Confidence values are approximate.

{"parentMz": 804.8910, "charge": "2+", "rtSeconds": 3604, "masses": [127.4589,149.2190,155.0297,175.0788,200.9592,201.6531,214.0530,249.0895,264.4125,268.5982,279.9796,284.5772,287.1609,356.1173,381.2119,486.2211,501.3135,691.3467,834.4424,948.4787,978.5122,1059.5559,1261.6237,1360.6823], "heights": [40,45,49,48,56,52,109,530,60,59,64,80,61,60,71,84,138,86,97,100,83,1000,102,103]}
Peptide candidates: {"TM[+15.9949]VSDPGAAFDQVVR": "high"}
Modified residues: oxidation on M2
Monoisotopic mass: 1607.7614 Da
Bond coverage: 5 of 14
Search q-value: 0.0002
From protein: 3-isopropylmalate dehydratase large subunit (leuC, A0A2K8U8L5)
Protein positions: 265-279
Order not shown by the fragments: T1-M2, S4-D5, P6-A8, A9-D11, Q12-R15
Explained peaks: 249.0895 (b2), 486.2211 (b5-CH4SO), 501.3135 (y4), 834.4424 (y7), 1059.5559 (y10), 1261.6237 (y12), 1360.6823 (y13)

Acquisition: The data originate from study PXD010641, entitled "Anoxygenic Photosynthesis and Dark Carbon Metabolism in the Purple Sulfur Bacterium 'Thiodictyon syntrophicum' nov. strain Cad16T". Organism of origin: Candidatus Thiodictyon syntrophicum str. Cad16. Conditions of this sample: strain: Cad16T; genome: GCA_002813775.1; material: cells from in situ dialysis bag culture; medium: autotrophic Pfennig's medium II; setting: Lake Cadagno chemocline, in situ. Protease used: trypsin. Fragment spectra were generated by HCD and measured on Q Exactive.